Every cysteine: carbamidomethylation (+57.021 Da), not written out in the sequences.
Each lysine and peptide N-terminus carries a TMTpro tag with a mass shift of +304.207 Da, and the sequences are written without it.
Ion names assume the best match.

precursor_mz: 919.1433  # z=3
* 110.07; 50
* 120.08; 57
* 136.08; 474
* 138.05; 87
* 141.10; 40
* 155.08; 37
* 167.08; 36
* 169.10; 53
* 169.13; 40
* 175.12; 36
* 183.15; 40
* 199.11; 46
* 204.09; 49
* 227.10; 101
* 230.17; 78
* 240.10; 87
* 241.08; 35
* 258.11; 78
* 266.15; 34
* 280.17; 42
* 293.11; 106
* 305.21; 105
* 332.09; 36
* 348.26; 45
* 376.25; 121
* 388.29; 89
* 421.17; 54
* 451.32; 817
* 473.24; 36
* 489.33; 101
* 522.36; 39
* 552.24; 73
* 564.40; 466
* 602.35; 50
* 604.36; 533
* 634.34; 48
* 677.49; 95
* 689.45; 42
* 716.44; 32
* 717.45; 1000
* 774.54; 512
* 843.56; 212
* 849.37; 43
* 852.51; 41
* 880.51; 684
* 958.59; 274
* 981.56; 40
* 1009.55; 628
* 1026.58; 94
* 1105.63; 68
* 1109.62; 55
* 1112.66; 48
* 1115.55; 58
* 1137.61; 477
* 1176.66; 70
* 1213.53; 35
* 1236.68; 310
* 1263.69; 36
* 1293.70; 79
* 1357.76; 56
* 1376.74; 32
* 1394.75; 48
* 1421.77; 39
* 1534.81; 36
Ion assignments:
- imm(Y), 136.08
- EQ-18 internal, 240.10
- EQ internal, 258.11
- YE internal, 293.11
- whole tag, 305.21
- a1, 348.26
- b1, 376.25
- YEQ internal, 421.17
- y1, 451.32
- b2, 489.33
- y2, 564.40
- b3, 604.36
- y3, 677.49
- a4, 689.45
- b4, 717.45
- y4, 774.54
- y5-98, 843.56
- a5, 852.51
- b5, 880.51
- y6-98, 958.59
- a6, 981.56
- b6, 1009.55
- y7-98, 1105.63
- a7, 1109.62
- b7, 1137.61
- y8-98, 1176.66
- b8, 1236.68
- y9-98, 1263.69
- b9, 1293.70
- b10-18, 1376.74
- b10, 1394.75
- y11-98, 1421.77
- b12-18, 1534.81
Suggested sequence: AIDIYEQVGTSAM[Oxidation]DS[Phospho]PLLK
Conf.: secure, 99%
Mods: oxidation on M13 and phosphorylation on S15 | Precursor mass error: +1.2 ppm | Matched intensity: 83% | Bonds covered: 14 of 18 | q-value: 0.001 | Source protein: Alpha-soluble NSF attachment protein (Napa, P54921) | Protein positions: 181-199 | Protein's organism: Rattus norvegicus | Observed mass: 2754.408 Da | Stretches of unproven order: S11-S15

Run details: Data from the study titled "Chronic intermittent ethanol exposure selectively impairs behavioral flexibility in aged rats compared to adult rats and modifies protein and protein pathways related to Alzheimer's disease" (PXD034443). The specimen is from Rattus norvegicus. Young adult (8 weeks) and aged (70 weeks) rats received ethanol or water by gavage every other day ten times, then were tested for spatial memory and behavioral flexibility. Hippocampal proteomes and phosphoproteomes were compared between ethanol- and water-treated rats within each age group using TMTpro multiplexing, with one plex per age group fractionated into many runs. The sample: material: hippocampus; time: aged (70 weeks old at start); extract: phosphopeptide enrichment; tmt mix: ethanol gavage and water gavage rats; fraction: 11. For digestion, trypsin was used. The instrument in this experiment was Q Exactive HF.